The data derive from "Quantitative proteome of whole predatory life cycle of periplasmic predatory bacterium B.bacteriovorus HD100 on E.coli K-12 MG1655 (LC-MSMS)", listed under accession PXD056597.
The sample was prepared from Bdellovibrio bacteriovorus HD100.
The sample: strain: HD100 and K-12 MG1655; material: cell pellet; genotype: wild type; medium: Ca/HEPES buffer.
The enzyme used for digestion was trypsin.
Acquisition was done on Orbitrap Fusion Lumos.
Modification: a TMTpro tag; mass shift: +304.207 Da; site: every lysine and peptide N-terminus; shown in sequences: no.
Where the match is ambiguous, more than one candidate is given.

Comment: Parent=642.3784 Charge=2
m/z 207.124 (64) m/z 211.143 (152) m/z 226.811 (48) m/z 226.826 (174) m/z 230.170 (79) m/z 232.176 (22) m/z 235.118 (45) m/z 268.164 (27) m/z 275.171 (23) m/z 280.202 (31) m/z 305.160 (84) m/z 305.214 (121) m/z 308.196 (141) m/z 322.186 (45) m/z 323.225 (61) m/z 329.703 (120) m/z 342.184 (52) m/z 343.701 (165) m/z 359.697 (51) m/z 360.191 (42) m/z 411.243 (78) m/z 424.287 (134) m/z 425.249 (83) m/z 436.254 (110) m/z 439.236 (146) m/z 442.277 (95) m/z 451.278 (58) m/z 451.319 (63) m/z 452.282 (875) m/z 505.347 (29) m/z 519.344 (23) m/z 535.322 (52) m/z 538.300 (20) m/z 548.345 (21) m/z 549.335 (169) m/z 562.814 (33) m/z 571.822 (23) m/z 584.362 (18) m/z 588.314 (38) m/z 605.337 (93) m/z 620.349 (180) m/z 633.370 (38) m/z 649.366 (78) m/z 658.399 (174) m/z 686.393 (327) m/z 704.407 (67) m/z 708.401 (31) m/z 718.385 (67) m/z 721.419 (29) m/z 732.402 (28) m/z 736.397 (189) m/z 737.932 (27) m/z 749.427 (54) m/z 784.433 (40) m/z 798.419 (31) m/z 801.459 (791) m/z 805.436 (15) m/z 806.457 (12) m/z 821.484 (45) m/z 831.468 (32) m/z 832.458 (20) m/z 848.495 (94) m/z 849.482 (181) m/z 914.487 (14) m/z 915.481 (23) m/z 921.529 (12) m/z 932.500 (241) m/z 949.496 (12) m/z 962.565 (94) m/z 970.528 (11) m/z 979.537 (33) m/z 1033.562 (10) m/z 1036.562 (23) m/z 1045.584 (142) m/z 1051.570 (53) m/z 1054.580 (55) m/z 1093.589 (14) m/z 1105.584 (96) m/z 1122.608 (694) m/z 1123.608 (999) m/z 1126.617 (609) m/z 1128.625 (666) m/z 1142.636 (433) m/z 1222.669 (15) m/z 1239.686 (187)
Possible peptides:
  MVNSLLFR (probable)
Molecular formula: C52[13C]7H99N13[15N]2O14S; Mass error: +2.4 ppm; From protein: protein-secreting ATPase (Bd1596, Q6MMN0); Observed mass: 1282.742 Da; Order not shown by the fragments: F7-R8
Ion assignments: 736.397 -> b4, 849.482 -> b5, 305.214 -> intact tag, 436.254 -> b1, 962.565 -> b6, 848.495 -> y7, 305.160 -> y2-17, 649.366 -> b3, 718.385 -> b4-18, 749.427 -> y6, 535.322 -> b2, 322.186 -> y2, 821.484 -> a5, 633.370 -> precursor-18(2+), 831.468 -> b5-18, 708.401 -> a4, 732.402 -> y6-17, 832.458 -> b5-17
Probably mixed in: FPHPPLMPVYPVAR [z=3] - 442.277 -> y4, 549.335 -> b2, 605.337 -> y5, 686.393 -> b3, 704.407 -> y6, 801.459 -> y7, 932.500 -> y8, 1045.584 -> y9, 1142.636 -> y10, 1239.686 -> y11